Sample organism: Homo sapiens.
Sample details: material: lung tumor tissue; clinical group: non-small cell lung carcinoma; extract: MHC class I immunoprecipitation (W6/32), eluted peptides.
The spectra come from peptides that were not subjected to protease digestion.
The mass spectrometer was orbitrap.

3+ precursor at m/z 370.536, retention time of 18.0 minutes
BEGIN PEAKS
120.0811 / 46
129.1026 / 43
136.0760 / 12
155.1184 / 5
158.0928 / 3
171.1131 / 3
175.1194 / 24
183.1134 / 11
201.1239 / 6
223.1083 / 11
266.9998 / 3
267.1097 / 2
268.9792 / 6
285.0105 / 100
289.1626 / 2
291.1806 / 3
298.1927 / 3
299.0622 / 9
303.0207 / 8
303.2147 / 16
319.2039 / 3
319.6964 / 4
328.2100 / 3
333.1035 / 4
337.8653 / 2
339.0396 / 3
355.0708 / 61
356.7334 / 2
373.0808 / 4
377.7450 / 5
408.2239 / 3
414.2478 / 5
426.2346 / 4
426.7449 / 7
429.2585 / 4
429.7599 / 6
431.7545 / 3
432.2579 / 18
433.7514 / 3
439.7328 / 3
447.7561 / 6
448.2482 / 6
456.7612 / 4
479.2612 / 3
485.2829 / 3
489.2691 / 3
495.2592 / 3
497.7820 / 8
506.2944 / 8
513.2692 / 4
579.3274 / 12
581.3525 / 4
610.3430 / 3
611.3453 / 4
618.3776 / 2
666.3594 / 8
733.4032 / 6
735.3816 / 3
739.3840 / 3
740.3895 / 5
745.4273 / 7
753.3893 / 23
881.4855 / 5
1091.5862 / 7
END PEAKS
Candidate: EVKSSFEKR, confident
Mods: none
Elemental formula: C48H80N14O16
Theoretical neutral mass: 1108.5877 Da
Intensity explained: 29%
Source protein: U3 small nucleolar ribonucleoprotein protein MPP10 (MPHOSPH10, O00566)
Taxon: Homo sapiens
Observed mass: 1108.586 Da
Order taken from the database: E1-V2
Annotated peaks:
immonium F: 120.0811
y1: 175.1194
y6: 753.3893
y3: 432.2579
y2: 303.2147
y4: 579.3274
y5: 666.3594
a2: 201.1239
y7: 881.4855
y3-H2O: 414.2478
b5-H2O: 513.2692
b4-H2O: 426.2346
y6-H2O: 735.3816
y1-NH3: 158.0928